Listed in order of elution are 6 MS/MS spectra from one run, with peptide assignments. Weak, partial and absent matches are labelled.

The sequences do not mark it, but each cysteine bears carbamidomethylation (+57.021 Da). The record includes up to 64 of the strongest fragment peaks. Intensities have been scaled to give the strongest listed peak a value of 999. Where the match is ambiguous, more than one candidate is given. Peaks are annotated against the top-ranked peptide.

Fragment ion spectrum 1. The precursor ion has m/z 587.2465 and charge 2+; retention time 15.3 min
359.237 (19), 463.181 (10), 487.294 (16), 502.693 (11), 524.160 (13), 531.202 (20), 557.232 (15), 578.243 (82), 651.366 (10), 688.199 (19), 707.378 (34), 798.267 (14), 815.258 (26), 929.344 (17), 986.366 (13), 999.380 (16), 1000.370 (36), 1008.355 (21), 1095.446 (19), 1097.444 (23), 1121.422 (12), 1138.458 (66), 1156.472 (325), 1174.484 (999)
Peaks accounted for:
m/z 359.24: y3
m/z 487.29: y4
m/z 578.24: parent-H2O 2+
m/z 707.38: y6
Proposed sequence: IGQDGYQIAR + an iron(III) ion in place of three protons (+52.911 Da) (site open) 40%

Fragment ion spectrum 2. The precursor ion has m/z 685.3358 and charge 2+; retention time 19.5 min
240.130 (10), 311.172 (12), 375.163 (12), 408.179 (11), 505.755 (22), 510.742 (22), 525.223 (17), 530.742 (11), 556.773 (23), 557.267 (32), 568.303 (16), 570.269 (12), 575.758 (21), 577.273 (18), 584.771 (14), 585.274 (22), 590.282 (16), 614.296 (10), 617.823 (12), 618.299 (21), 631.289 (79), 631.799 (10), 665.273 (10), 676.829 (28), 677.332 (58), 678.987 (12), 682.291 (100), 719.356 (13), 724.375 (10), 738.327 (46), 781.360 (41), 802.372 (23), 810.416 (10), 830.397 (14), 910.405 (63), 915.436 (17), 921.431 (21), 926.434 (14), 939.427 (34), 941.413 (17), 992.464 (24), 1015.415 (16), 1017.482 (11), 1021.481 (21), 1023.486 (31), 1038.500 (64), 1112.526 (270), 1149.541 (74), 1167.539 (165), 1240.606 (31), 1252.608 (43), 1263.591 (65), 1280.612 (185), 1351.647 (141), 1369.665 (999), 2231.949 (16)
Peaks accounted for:
m/z 240.13: b2-H2O
m/z 510.74: b9-H2O 2+
m/z 556.77: y10 2+
m/z 568.30: y5
m/z 575.76: b10-NH3 2+
m/z 631.80: b11-H2O 2+
m/z 676.83: parent-NH3 2+
m/z 682.29: int PGQFDH
m/z 802.37: b7
m/z 830.40: y7
m/z 921.43: b8-H2O
m/z 939.43: b8
m/z 941.41: y8-NH3
m/z 1021.48: b9-NH3
m/z 1038.50: b9
m/z 1112.53: y10
m/z 1149.54: b10-H2O
m/z 1167.54: b10
m/z 1240.61: y11
m/z 1263.59: b11-NH3
m/z 1280.61: b11
m/z 1369.67: parent
Proposed sequence: EKPGQFDHVELA 99%
Intensity explained: 71%; Backbone bonds with an ion: 8 of 11

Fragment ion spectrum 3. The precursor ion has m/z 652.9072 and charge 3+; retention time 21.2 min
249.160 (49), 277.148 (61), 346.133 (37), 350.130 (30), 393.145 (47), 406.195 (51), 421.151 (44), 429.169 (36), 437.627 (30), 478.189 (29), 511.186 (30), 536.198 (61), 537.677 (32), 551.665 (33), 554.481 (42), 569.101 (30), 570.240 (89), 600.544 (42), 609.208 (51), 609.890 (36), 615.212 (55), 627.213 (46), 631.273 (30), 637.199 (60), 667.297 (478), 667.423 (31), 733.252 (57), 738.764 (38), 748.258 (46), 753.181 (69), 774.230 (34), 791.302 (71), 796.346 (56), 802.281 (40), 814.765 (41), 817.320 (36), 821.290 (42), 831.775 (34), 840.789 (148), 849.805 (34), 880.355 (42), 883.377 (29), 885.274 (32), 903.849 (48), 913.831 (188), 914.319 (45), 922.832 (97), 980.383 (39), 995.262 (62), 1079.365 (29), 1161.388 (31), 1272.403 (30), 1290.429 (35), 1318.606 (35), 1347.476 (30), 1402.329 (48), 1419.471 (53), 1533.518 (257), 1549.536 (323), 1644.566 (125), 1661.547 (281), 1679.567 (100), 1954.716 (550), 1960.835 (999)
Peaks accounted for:
m/z 249.16: a2
m/z 406.20: b3
m/z 667.30: y6
m/z 738.76: y15-H2O 2+
m/z 796.35: y7
m/z 840.79: y17 2+
m/z 883.38: y8
m/z 980.38: y9-H2O
m/z 1161.39: b12
m/z 1272.40: b13-H2O
m/z 1290.43: b13
m/z 1419.47: y14-H2O
m/z 1533.52: y16-H2O
Proposed sequence: LYEGGAGGDDDSEPGHDEL and an aluminium ion in place of three protons (+23.958 Da), position not fixed by the fragments 40%

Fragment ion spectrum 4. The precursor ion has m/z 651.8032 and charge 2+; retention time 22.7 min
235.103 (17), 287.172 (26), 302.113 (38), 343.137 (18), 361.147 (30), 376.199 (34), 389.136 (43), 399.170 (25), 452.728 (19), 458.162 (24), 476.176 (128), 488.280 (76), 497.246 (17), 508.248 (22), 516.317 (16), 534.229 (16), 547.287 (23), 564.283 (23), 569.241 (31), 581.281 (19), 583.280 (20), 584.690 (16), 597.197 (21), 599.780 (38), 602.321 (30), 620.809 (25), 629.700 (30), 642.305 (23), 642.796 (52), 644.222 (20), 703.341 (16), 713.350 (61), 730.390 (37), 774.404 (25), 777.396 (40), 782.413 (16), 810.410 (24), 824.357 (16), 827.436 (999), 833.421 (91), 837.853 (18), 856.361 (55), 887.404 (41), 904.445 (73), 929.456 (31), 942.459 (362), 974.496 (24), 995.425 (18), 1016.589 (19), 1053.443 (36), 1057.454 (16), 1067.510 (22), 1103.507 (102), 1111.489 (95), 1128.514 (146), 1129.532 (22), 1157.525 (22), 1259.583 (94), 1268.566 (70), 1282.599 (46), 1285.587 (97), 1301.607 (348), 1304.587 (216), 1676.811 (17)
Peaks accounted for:
m/z 302.11: int WD
m/z 343.14: b3-H2O
m/z 361.15: b3
m/z 458.16: b4-H2O
m/z 476.18: b4
m/z 488.28: y4
m/z 599.78: y10-NH3 2+
m/z 602.32: y5
m/z 642.80: parent-H2O 2+
m/z 713.35: y6-NH3
m/z 730.39: y6
m/z 810.41: y7-NH3
m/z 827.44: y7
m/z 942.46: y8
m/z 1057.45: b9
Proposed sequence: SSWDPQNLEAR 99%
Intensity explained: 46%; Backbone bonds with an ion: 6 of 10

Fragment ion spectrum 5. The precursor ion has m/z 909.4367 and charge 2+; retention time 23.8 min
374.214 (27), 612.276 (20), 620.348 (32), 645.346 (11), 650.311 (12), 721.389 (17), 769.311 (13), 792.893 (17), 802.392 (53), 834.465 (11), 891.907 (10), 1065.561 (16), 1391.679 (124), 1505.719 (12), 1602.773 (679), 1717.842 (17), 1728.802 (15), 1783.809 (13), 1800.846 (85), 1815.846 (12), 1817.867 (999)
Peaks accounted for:
m/z 374.21: y3
m/z 620.35: y5
m/z 721.39: y6
m/z 792.89: y15-H2O 2+
m/z 834.47: y7
m/z 1391.68: y13
m/z 1505.72: y14
m/z 1602.77: y15
m/z 1817.87: parent
Proposed sequence: TNPNPSGSNDLTFVAQR 90%
Intensity explained: 87%; Backbone bonds with an ion: 7 of 16

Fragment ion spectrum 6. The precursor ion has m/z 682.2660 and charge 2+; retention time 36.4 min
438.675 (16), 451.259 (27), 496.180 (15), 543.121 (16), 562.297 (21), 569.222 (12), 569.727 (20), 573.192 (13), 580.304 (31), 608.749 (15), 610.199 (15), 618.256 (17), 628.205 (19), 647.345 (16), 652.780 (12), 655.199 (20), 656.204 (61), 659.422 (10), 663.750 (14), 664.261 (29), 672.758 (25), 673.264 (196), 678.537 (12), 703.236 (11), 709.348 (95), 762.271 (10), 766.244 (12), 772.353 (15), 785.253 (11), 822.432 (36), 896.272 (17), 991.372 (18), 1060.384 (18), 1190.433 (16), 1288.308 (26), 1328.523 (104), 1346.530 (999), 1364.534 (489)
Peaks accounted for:
m/z 451.26: y3
m/z 562.30: y4-H2O
m/z 569.22: y8 2+
m/z 580.30: y4
m/z 608.75: y9-H2O 2+
m/z 655.20: b5
m/z 673.26: parent-H2O 2+
m/z 709.35: y5
m/z 822.43: y6
Proposed sequence: EPFDIEEYIR plus an iron(III) ion in place of three protons (+52.911 Da), site not determined 75%

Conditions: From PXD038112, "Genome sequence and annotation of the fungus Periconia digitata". organism=Periconia digitata. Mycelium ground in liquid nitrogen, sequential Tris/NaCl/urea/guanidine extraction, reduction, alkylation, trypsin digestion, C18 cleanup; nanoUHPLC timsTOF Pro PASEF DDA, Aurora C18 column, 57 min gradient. Sample conditions: strain: Y3 (CNCM I-4278); material: mycelium. Enzymatic digestion was performed using trypsin. Acquisition instrument: timsTOF Pro.